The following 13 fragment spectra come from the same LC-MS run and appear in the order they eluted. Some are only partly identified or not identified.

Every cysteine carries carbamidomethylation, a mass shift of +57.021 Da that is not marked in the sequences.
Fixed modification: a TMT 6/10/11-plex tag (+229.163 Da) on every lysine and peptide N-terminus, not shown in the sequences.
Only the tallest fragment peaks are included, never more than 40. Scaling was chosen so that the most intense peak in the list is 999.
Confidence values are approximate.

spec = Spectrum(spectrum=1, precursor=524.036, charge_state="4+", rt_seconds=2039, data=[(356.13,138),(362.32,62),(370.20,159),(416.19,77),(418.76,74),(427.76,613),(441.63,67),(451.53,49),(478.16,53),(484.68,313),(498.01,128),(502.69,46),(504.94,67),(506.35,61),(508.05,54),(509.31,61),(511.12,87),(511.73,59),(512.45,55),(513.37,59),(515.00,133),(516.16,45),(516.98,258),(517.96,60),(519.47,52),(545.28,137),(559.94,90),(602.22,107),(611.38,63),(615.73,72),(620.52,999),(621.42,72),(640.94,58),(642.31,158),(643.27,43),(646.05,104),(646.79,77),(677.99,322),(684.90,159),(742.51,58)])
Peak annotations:
370.20 → b5 2+
427.76 → b6 2+
484.68 → b9 3+
498.01 → y10 3+
516.98 → y11 3+ or b10 3+
545.28 → y4 or b3
559.94 → y12 3+ or b11 3+
602.22 → b4
620.52 → y8 2+
642.31 → y5
643.27 → y5 iso1
646.05 → b8-H2O 2+
677.99 → y9 2+
Matches:
  GEEGHDPKE(me)PEQLR: medium
  GEEGHDPKEPE(me)QLR: very low
The fragments leave the site open.
From protein: Heterogeneous nuclear ribonucleoprotein A3 (HNRNPA3, P51991)
Location: 22-35

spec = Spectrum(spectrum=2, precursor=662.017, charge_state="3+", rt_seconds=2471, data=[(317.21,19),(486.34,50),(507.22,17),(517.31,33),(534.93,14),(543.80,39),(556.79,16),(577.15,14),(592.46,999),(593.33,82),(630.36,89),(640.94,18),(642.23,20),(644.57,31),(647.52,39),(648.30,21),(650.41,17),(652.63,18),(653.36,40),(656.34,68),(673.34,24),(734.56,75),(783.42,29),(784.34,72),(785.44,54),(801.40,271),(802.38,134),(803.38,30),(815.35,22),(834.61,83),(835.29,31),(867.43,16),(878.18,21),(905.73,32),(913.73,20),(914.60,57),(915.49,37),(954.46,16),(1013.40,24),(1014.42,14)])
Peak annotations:
317.21 → b1
486.34 → b6 2+
517.31 → y5
592.46 → b8 2+
673.34 → y7
734.56 → b11 2+
784.34 → y8-NH3
801.40 → y8
802.38 → y8 iso1
815.35 → b5
834.61 → y15 2+
905.73 → b15 2+
1013.40 → y10
1014.42 → y10 iso1
Matches:
  SPSWQRPN(deam)QGVPSTGR: high
Mods: deamidation on N8
Calculated monoisotopic mass: 1983.0125 Da
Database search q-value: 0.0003
From protein: PDZ and LIM domain protein 5 (PDLIM5, Q96HC4)
Location: 360-375
Stretches of unproven order: P2-Q5, P7-N8, G10-V11, P12-G15

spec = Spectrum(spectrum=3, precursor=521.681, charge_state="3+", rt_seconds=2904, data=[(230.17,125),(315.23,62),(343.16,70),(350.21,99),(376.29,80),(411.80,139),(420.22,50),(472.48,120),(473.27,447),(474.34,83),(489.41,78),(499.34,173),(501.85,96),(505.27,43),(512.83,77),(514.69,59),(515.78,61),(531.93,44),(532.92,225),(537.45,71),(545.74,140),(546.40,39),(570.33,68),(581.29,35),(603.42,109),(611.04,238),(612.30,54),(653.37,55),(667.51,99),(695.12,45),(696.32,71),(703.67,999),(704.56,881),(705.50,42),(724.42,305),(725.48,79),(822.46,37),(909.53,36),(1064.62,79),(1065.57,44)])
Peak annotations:
350.21 → y4 2+
376.29 → y1
473.27 → y2
474.34 → y2 iso1
489.41 → b6 2+
499.34 → b2
515.78 → precursor-H2O 3+
532.92 → y7 2+
545.74 → b7 2+
612.30 → b3
1064.62 → y7
1065.57 → y7 iso1
Matches:
  RLLHN(deam)ILPK: fairly high
Mods: deamidation on N5
Calculated monoisotopic mass: 1562.0074 Da
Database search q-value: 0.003
Stretches of unproven order: R1-L2, H4-N5

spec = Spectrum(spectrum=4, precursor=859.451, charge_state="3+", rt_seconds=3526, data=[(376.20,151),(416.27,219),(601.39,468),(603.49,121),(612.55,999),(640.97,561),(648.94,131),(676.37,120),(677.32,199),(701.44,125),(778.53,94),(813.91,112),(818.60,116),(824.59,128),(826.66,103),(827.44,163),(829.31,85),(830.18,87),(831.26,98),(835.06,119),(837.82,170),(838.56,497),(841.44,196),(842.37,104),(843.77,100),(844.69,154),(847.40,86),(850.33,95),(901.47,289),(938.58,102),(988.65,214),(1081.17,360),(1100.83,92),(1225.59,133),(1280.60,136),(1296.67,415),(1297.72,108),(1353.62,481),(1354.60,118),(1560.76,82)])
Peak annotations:
376.20 → y1
416.27 → b2
601.39 → y4
612.55 → y11 2+
640.97 → y12 2+
648.94 → b12 2+
676.37 → y13 2+
677.32 → b13 2+
778.53 → y15 2+
813.91 → y16 2+
829.31 → b17-H2O 2+
838.56 → b17 2+
901.47 → y7
938.58 → y19-H2O 2+
988.65 → b20 2+
1081.17 → y22 2+
1100.83 → b23 2+
1225.59 → b11
1280.60 → y12
1296.67 → b12
1297.72 → b12 iso1
1353.62 → b13
1354.60 → b13 iso1
Matches:
  GEP(ox)GPP(ox)GPAGFAGPPGADGQPGAK: very low

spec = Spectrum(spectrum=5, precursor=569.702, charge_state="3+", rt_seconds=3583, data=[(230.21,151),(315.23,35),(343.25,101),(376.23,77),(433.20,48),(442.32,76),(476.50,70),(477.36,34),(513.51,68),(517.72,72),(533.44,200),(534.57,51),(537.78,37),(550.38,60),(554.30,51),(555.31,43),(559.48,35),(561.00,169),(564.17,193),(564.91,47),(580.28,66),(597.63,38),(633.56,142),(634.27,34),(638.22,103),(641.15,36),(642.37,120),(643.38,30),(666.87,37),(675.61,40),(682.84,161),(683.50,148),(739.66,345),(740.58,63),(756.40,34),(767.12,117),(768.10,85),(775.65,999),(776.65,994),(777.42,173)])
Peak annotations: no ion series assigned
Matches: no peptide assigned

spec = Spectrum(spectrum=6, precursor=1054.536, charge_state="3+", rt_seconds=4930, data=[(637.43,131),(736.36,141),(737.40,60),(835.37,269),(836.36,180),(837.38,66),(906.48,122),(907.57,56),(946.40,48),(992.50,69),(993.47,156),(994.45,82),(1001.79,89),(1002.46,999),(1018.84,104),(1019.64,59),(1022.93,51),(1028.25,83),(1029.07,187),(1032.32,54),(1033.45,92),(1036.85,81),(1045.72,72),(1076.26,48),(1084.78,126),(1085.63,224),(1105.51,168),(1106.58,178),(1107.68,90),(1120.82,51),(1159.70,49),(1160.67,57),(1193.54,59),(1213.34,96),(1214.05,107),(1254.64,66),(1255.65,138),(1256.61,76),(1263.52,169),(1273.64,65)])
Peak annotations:
637.43 → y3
736.36 → y4
737.40 → y4 iso1
906.48 → y6
907.57 → y6 iso1
992.50 → b7
993.47 → y7
994.45 → y7 iso1
1028.25 → b16 2+ or y16 2+
1084.78 → b17 2+ or y17 2+
1105.51 → b8
1106.58 → y8
1107.68 → y8 iso1
1213.34 → b20 2+
1273.64 → y10-H2O
Matches:
  TGPCFTVISNQM(ox)CQGQLSGIVCTK as its M+1 isotope: medium
  TGPCFTVISN(deam)QM(ox)CQGQLSGIVCTK: very low

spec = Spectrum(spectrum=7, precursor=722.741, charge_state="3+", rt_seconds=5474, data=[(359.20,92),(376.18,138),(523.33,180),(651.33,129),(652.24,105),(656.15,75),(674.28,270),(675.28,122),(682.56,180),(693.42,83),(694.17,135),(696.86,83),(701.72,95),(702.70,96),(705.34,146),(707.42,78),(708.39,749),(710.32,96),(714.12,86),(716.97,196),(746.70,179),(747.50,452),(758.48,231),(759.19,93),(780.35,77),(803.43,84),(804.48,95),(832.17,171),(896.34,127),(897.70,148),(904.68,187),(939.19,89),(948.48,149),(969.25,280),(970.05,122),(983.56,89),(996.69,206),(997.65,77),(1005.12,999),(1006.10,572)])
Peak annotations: no ion series assigned
Matches: unassigned

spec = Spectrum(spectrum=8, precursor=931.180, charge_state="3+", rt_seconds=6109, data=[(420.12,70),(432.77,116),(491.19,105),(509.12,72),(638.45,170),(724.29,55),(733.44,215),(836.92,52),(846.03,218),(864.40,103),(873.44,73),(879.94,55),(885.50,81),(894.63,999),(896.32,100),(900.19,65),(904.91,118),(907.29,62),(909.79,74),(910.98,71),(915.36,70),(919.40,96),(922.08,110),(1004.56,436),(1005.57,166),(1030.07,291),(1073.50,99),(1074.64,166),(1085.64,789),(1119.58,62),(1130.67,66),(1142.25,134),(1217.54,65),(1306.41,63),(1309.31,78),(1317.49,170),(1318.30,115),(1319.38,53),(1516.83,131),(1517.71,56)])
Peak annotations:
638.45 → y9 2+
733.44 → y4
836.92 → b13 2+
885.50 → b6-H2O or b14-H2O 2+
894.63 → b14 2+
909.79 → y14 2+
1004.56 → y7
1005.57 → y7 iso1
1030.07 → b17 2+
1073.50 → b8 or y17 2+
1119.58 → y8
1516.83 → b12
1517.71 → b12 iso1
Matches:
  SSEIEQAVQSLDRN(deam)GVDLLMK: medium

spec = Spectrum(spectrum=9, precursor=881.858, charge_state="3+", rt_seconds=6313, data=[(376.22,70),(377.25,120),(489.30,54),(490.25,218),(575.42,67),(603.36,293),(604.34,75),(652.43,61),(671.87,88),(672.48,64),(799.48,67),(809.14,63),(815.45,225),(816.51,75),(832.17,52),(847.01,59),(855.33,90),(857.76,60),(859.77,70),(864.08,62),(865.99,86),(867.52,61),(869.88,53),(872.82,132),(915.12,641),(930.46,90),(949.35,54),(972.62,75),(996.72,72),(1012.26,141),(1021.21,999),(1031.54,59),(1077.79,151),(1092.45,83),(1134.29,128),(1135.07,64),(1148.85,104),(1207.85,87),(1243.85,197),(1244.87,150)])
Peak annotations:
376.22 → y1
377.25 → b1
489.30 → y2
490.25 → b2
575.42 → a3
603.36 → b3
604.34 → b3 iso1
652.43 → y3
671.87 → y7 2+
799.48 → y4
815.45 → b5
816.51 → b5 iso1
915.12 → y12 2+
972.62 → y13 2+
996.72 → b14 2+
1012.26 → y14-H2O 2+
1021.21 → y14 2+
1077.79 → y15 2+
1134.29 → y16 2+
Matches:
  FLIPN(deam)ASQAESKVFYLK: high
Mods: deamidation on N5
Calculated monoisotopic mass: 2642.5292 Da
From protein: 14-3-3 protein zeta/delta (YWHAZ, P63104)
Location: 104-120
Stretches of unproven order: A6-E10, S11-V13

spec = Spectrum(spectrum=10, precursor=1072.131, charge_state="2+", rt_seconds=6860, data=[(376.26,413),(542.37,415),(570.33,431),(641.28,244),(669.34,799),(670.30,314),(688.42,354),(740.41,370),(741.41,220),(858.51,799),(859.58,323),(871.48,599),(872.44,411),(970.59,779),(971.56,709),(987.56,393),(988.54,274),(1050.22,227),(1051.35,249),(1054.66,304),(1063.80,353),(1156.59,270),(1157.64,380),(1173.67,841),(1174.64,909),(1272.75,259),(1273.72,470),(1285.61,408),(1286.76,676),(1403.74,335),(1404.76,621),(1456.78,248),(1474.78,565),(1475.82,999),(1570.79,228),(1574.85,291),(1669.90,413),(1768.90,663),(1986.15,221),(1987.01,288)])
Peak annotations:
376.26 → y1
570.33 → b4
641.28 → a5
669.34 → b5
670.30 → b5 iso1
688.42 → y4
740.41 → b6
741.41 → b6 iso1
858.51 → y6
859.58 → y6 iso1
871.48 → b7
872.44 → b7 iso1
970.59 → b8
987.56 → y7
988.54 → y7 iso1
1156.59 → b9
1173.67 → y8
1272.75 → y9
1285.61 → b10
1403.74 → y10
1456.78 → y11-H2O
1474.78 → y11
Matches:
  SGPVVAMVWEGLNVVK: high
Mods: only the fixed ones
Calculated monoisotopic mass: 2142.2277 Da
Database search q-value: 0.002
Stretches of unproven order: S1-V4, G11-L12, N13-V15

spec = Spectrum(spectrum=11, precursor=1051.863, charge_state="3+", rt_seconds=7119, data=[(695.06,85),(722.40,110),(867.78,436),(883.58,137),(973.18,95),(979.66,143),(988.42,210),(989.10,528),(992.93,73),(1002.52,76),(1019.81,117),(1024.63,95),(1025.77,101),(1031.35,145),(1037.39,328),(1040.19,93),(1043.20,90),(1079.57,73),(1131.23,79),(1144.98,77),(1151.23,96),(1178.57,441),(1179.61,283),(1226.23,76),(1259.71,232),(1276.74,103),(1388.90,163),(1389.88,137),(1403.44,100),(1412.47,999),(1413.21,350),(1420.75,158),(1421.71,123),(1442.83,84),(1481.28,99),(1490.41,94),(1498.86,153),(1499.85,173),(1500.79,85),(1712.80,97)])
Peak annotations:
867.78 → y15 2+
979.66 → b17-H2O 2+
988.42 → b17 2+
1079.57 → b9
1131.23 → y20 2+
1178.57 → y10
1179.61 → y10 iso1
1276.74 → y23 2+
1403.44 → y26-H2O 2+
1412.47 → y26 2+
1420.75 → b12
1421.71 → b12 iso1
1481.28 → b26-H2O 2+
1490.41 → b26 2+
1499.85 → y13
1500.79 → y13 iso1
Matches:
  TPSSYGAGELLDFSLADAVNQEFLTTR with a sodium ion in place of a proton (+21.982 Da); the site is not settled: low

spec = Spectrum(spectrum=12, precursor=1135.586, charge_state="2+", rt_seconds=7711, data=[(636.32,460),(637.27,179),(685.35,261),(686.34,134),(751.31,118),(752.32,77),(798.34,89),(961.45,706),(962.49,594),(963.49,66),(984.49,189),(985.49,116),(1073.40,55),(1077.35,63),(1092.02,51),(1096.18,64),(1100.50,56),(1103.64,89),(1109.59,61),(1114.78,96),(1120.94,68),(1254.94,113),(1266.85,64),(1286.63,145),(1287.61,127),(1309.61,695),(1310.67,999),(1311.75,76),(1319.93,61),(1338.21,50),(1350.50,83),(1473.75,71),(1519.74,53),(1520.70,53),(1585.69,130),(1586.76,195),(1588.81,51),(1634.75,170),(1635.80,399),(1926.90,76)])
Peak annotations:
636.32 → y5
637.27 → y5 iso1
685.35 → b5
686.34 → b5 iso1
751.31 → y6
798.34 → b6
961.45 → y8
984.49 → b7
985.49 → b7 iso1
1286.63 → y11
1287.61 → y11 iso1
1309.61 → b10
1519.74 → b12
1520.70 → b12 iso1
1585.69 → y13
1634.75 → b13
Matches:
  DGPADIWPLDPLN(deam)GAWFR: fairly high
Mods: deamidation on N13
Calculated monoisotopic mass: 2269.1371 Da
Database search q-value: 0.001
From protein: N-acylethanolamine-hydrolyzing acid amidase (NAAA, Q02083)
Location: 266-283
Stretches of unproven order: D1-D5, P8-D10, P11-L12, G14-R18

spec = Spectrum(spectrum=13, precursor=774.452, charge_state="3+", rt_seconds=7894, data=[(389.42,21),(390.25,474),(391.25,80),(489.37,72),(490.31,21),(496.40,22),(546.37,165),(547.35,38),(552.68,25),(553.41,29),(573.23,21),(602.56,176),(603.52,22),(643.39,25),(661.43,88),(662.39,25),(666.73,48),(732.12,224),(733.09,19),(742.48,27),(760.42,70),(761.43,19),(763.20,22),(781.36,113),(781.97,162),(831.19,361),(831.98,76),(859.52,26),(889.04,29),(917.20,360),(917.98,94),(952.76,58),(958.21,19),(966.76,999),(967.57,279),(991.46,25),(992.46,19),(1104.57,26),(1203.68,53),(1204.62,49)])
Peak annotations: no ion series assigned
Matches: not identified

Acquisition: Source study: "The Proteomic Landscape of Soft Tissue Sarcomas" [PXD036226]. Taxon: Homo sapiens. Experimental condition: material: formalin-fixed paraffin-embedded tumour tissue; clinical group: soft tissue sarcoma; mixed: 10 sarcoma patient samples plus pooled reference; fraction: high-pH fraction 05. enzyme=trypsin. MS instrument: Orbitrap Fusion Lumos | fragmentation: CID. Fragment m/z values are accurate only to about 0.5.